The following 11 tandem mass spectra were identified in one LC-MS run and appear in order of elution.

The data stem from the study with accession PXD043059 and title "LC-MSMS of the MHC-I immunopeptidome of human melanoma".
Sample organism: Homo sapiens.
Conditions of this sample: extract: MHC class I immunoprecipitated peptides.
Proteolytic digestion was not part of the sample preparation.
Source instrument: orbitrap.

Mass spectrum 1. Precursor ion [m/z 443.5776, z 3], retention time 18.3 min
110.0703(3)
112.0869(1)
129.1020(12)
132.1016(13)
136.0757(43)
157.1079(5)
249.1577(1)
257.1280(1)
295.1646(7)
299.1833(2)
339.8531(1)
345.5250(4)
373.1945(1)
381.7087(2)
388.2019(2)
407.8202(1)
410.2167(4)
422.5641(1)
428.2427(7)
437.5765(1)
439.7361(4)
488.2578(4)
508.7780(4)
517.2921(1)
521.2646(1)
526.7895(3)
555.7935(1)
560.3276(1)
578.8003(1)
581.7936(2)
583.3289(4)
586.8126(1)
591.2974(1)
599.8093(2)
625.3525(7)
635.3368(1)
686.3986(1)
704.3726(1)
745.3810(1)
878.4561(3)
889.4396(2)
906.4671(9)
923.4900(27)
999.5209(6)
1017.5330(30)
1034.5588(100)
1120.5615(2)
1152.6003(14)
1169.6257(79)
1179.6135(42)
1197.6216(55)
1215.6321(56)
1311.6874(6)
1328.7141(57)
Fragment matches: y1 +L = 132.1016, y2 +Y = 295.1646, y6 = 704.3726, y10 2+ = 586.8126, b5 = 625.3525, b6 2+ +H = 381.7087, b7 2+ +G = 410.2167, b8 +S = 906.4671, b9 +K = 1034.5588, b10 +Y = 1197.6216, b6-NH3 = 745.3810, b6-NH3 2+ = 373.1945, b8-NH3 = 889.4396, b9-NH3 = 1017.5330, b9-H2O 2+ = 508.7780, b10-H2O = 1179.6135, a10 = 1169.6257, p-H2O 3+ = 437.5765, p = 1328.7141, H immonium = 110.0703, R-NH3 immonium = 112.0869, Y immonium = 136.0757
Possible peptides:
1) RPSQRHGSKYL (prob. 99%)
Error: +0.0 ppm; Explained intensity: 72%

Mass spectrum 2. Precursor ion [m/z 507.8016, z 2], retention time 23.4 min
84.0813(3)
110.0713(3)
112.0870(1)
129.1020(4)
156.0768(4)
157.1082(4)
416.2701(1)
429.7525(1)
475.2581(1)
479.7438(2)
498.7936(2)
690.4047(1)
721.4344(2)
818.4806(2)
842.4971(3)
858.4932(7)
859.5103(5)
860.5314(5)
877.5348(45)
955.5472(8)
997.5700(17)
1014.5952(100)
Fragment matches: y1 +H = 156.0768, y6 = 690.4047, y8 +PA = 858.4932, y8 2+ = 429.7525, b8-NH3 = 842.4971, p-H2O 2+ = 498.7936, p = 1014.5952, H immonium = 110.0713, R-NH3 immonium = 112.0870
Possible peptides:
1) RPAPRPLAH (prob. 90%)
Error: +0.4 ppm; Explained intensity: 56%

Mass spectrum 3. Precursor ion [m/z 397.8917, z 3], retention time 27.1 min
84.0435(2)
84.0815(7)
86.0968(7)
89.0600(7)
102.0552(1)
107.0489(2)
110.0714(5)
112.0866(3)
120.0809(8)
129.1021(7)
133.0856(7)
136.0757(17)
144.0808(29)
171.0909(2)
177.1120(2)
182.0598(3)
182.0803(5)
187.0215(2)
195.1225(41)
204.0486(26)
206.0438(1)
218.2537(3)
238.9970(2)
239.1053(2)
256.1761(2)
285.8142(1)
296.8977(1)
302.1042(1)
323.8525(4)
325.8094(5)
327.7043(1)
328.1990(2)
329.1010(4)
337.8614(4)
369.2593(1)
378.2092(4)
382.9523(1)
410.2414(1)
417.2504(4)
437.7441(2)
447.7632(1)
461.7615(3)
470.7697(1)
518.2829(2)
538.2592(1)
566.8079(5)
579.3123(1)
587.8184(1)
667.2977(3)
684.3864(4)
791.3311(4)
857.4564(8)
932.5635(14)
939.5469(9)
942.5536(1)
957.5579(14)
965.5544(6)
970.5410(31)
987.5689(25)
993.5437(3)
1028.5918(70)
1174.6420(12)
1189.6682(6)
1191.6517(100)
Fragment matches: y1 +Y = 182.0803, y4 +ERA = 538.2592, y5 +E = 667.2977, y8 2+ +VLR = 518.2829, b2 +RV = 256.1761, b3 +L = 369.2593, b5 2+ +RE = 327.7043, b7 +ER = 939.5469, b7-NH3 2+ = 461.7615, p = 1191.6517, E-H2O immonium = 84.0435, L/I immonium = 86.0968, E immonium = 102.0552, R-NH3 immonium = 112.0866, Y immonium = 136.0757
Possible peptides:
1) RVLREERAY (prob. 90%)
Error: +1.1 ppm; Explained intensity: 28%

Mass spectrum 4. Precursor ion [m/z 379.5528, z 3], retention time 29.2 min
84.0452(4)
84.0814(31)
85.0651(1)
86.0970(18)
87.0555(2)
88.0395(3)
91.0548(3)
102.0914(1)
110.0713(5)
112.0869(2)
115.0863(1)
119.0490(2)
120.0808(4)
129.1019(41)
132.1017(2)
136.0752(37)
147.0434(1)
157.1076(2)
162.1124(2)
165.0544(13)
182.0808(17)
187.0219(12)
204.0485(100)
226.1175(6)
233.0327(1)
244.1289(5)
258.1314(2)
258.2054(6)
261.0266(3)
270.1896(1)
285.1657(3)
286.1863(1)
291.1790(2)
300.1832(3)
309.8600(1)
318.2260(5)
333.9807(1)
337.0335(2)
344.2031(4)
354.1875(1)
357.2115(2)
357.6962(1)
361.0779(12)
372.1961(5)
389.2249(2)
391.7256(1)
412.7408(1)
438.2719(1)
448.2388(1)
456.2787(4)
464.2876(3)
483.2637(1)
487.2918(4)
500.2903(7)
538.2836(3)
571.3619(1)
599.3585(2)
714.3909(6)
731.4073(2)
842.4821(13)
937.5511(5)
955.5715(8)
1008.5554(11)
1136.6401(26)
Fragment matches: y1 +Y = 182.0808, y4 +DKL = 538.2836, b2 +RQ = 285.1657, b3 +S = 372.1961, b4 +K = 500.2903, b5 +V = 599.3585, b5 2+ = 300.1832, b6 +D = 714.3909, b6 2+ = 357.6962, b7 +K = 842.4821, b8 +L = 955.5715, b3-H2O = 354.1875, b4-NH3 = 483.2637, b5-H2O 2+ = 291.1790, b7-H2O 2+ = 412.7408, b8-H2O = 937.5511, a3 = 344.2031, a5 = 571.3619, p = 1136.6401, DKL internal = 357.2115, VDKL internal = 456.2787, Q-NH3 immonium = 84.0452, K-NH3 immonium = 84.0814, L/I immonium = 86.0970, D immonium = 88.0395, R-NH3 immonium = 112.0869, Y immonium = 136.0752
Possible peptides:
1) RQSKVDKLY (prob. 99%)
Error: +1.4 ppm; Explained intensity: 44%

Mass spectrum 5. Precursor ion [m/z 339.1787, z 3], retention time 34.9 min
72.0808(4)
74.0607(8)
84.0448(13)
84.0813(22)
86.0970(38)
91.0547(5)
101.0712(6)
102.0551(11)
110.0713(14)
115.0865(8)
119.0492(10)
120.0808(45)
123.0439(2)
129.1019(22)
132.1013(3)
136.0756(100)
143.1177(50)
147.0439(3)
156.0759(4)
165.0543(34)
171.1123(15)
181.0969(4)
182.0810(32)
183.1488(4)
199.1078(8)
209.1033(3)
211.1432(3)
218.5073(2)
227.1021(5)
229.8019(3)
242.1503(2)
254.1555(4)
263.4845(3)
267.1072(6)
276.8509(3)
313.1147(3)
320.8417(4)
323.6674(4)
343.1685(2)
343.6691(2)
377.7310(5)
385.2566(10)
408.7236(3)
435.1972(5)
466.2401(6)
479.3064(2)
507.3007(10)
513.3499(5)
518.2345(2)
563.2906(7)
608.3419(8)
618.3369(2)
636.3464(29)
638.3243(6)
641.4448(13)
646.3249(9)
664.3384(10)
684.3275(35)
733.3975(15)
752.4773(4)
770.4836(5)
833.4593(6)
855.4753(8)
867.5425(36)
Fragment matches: y1 +Y = 182.0810, b2 +GL = 171.1123, b5 +KAH = 507.3007, b5 2+ = 254.1555, b6 +E = 636.3464, b7 +P = 733.3975, b6-H2O = 618.3369, b8-H2O 2+ = 408.7236, a2 = 143.1177, a5 = 479.3064, PT-H2O internal = 181.0969, PT internal = 199.1078, AH internal = 209.1033, EP internal = 227.1021, HE internal = 267.1072, AHEP internal = 435.1972, KAHE internal = 466.2401, T immonium = 74.0607, E-H2O immonium = 84.0448, K-NH3 immonium = 84.0813, L/I immonium = 86.0970, E immonium = 102.0551, H immonium = 110.0713, Y immonium = 136.0756
Possible peptides:
1) GLKAHEPTY (prob. 98%)
Error: +0.8 ppm; Explained intensity: 53%

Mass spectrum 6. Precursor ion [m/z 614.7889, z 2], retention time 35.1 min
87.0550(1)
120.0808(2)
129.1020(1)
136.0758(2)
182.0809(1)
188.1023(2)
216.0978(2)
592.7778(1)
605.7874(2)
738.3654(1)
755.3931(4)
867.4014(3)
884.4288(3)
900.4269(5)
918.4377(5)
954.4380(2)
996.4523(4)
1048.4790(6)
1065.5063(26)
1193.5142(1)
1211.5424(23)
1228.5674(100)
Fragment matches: y1 +Y = 182.0809, y5 = 755.3931, y6 +E = 884.4288, b2 +NT = 216.0978, b7 = 900.4269, y5-NH3 = 738.3654, y6-NH3 = 867.4014, y7-NH3 = 996.4523, a1 = 87.0550, a2 = 188.1023, p-H2O 2+ = 605.7874, p = 1228.5674, F immonium = 120.0808, Y immonium = 136.0758
Possible peptides:
1) NTEENRRFY (prob. 99%)
Error: -0.0 ppm; Explained intensity: 67%

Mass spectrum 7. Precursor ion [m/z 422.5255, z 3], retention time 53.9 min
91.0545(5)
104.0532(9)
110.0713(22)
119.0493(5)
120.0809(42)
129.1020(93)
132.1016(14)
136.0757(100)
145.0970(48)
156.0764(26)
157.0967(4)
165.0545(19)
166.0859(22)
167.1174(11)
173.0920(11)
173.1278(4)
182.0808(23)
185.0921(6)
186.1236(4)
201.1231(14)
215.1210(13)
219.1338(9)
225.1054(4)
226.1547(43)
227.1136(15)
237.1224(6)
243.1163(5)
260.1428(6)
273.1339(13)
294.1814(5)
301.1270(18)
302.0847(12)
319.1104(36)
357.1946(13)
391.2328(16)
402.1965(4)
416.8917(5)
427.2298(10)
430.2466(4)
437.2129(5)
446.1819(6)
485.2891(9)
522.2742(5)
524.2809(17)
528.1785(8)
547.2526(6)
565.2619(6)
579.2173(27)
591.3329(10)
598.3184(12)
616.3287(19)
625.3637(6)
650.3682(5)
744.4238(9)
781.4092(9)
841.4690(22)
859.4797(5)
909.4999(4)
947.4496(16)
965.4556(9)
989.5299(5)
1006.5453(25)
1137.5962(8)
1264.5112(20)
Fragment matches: y1 +H = 156.0764, y2 +A = 227.1136, y4 +SI = 427.2298, y5 +P = 524.2809, b2 +HY = 301.1270, b4 +YD = 579.2173, b3-H2O = 446.1819, a2 = 273.1339, H immonium = 110.0713, Y immonium = 136.0757
Possible peptides:
1) HYYDYPSIAH (prob. 99%)
Error: +2.7 ppm; Explained intensity: 26%

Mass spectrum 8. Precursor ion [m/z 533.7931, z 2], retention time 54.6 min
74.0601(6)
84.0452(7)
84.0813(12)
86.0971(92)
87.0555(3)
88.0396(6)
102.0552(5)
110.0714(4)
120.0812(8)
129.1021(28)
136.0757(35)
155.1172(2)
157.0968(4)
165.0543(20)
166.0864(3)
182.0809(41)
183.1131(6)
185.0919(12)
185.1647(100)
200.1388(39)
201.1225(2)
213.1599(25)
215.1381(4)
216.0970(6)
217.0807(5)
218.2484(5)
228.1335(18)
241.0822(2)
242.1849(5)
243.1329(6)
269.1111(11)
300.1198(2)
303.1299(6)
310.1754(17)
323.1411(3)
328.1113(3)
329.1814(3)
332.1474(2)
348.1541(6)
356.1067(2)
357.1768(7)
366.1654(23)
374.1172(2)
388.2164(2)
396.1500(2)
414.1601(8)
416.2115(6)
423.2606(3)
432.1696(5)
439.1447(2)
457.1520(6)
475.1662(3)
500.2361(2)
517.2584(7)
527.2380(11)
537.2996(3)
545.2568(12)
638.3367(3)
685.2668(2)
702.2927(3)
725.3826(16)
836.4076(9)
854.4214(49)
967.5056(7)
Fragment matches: y1 +Y = 182.0809, y2 +K = 310.1754, y3 +L = 423.2606, y4 +N = 537.2996, y6 +ST = 725.3826, y7 +E = 854.4214, y8 +I = 967.5056, b2 +VI = 213.1599, y7-H2O = 836.4076, a2 = 185.1647, NL-CO internal = 200.1388, IE-CO internal = 215.1381, TN internal = 216.0970, ES internal = 217.0807, NL internal = 228.1335, LK internal = 242.1849, IE internal = 243.1329, STN internal = 303.1299, TNL internal = 329.1814, STNL internal = 416.2115, ESTN internal = 432.1696, T immonium = 74.0601, E-H2O immonium = 84.0452, K-NH3 immonium = 84.0813, L/I immonium = 86.0971, N immonium = 87.0555, E immonium = 102.0552, Y immonium = 136.0757
Possible peptides:
1) VIESTNLKY (prob. 99%)
Error: +1.0 ppm; Explained intensity: 70%

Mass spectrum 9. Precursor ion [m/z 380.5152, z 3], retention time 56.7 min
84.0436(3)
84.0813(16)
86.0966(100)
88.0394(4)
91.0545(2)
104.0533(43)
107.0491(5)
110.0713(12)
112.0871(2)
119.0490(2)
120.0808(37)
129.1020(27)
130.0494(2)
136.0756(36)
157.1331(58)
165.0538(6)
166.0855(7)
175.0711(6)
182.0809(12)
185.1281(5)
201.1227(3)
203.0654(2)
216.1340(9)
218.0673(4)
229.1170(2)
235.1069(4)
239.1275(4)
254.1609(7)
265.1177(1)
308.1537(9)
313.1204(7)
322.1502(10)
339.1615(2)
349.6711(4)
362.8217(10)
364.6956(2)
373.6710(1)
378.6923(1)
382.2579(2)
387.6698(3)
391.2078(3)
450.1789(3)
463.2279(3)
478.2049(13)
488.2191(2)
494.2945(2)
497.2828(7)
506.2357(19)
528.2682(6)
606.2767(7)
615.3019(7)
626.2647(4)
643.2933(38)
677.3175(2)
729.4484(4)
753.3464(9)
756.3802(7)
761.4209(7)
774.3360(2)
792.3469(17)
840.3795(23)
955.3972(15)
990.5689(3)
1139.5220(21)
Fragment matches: y1 +Y = 182.0809, y2 +M = 313.1204, y3 +H = 450.1789, y4 +R = 606.2767, y5 +F = 753.3464, y6 +S = 840.3795, y7 +D = 955.3972, y7 2+ = 478.2049, b2 +AI = 185.1281, a2 = 157.1331, p = 1139.5220, DS-CO internal = 175.0711, ID-CO internal = 201.1227, DS internal = 203.0654, ID internal = 229.1170, SF internal = 235.1069, SFR internal = 391.2078, DSFR internal = 506.2357, SFRH internal = 528.2682, L/I immonium = 86.0966, D immonium = 88.0394, M immonium = 104.0533, H immonium = 110.0713, R-NH3 immonium = 112.0871, F immonium = 120.0808, Y immonium = 136.0756
Possible peptides:
1) AIDSFRHMY (prob. 99%)
Error: +0.7 ppm; Explained intensity: 65%

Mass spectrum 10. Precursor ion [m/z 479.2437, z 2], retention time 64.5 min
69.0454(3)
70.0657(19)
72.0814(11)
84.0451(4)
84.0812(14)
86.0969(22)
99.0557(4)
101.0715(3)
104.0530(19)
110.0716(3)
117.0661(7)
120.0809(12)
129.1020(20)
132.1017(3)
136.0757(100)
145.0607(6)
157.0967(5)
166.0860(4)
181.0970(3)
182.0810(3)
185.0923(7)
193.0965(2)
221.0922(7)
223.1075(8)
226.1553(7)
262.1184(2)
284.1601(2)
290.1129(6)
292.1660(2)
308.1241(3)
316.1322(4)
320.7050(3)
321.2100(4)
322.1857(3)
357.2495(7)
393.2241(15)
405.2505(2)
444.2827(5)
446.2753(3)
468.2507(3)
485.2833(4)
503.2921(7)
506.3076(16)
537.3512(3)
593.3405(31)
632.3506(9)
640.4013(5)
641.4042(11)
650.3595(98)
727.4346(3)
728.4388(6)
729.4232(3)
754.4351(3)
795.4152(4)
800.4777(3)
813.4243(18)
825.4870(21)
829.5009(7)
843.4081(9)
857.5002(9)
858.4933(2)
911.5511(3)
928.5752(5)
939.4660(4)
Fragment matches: y1 +F = 166.0860, y2 +R = 322.1857, y3 +A = 393.2241, y4 +L = 506.3076, y5 +S = 593.3405, y6 +G = 650.3595, y7 +Y = 813.4243, b2 +GS = 145.0607, b3 +Y = 308.1241, y6-H2O = 632.3506, y7-H2O = 795.4152, b3-H2O = 290.1129, a2 = 117.0661, YG-CO internal = 193.0965, YG internal = 221.0922, L/I immonium = 86.0969, F immonium = 120.0809, Y immonium = 136.0757
Possible peptides:
1) GSYGSLARF (prob. 99%)
Error: +1.3 ppm; Explained intensity: 56%
Probable co-eluting peptide: MPSPVSPKL, charge 2, m/z 478.27; its peaks: y1 = 132.1017, b3 = 316.1322, y3 = 357.2495, y4 = 444.2827, y6 = 640.4013, y7 = 727.4346

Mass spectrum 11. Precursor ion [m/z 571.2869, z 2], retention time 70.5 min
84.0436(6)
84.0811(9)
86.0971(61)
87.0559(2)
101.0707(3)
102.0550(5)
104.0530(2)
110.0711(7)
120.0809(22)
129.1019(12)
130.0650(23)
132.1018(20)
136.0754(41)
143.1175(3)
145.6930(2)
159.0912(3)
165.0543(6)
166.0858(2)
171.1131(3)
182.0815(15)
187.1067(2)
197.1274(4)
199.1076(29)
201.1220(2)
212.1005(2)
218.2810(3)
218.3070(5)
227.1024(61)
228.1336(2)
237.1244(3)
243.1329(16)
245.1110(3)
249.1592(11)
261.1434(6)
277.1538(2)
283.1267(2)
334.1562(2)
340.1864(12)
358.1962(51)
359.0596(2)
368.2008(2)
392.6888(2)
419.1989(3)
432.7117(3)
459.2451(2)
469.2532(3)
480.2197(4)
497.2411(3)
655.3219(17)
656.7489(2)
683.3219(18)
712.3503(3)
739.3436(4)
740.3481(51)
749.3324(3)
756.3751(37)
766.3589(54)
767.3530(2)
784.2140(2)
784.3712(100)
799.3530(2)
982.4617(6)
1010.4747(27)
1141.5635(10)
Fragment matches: y1 +I = 132.1018, y2 +E = 261.1434, y3 +P = 358.1962, y4 +T = 459.2451, b2 +NP = 212.1005, b3 +R = 368.2008, b4 +E = 497.2411, b5 +W = 683.3219, b6 +T = 784.3712, b6 2+ = 392.6888, b8 +PE = 1010.4747, y2-H2O = 243.1329, y3-H2O = 340.1864, b4-NH3 = 480.2197, b6-H2O = 766.3589, b6-NH3 = 767.3530, b7-NH3 2+ = 432.7117, a1 = 87.0559, a4 = 469.2532, a6 = 756.3751, p = 1141.5635, TP-CO internal = 171.1131, TP internal = 199.1076, PE internal = 227.1024, E-H2O immonium = 84.0436, L/I immonium = 86.0971, E immonium = 102.0550, W immonium = 159.0912
Possible peptides:
1) NPREWTPEI (prob. 99%)
Error: +2.5 ppm; Explained intensity: 66%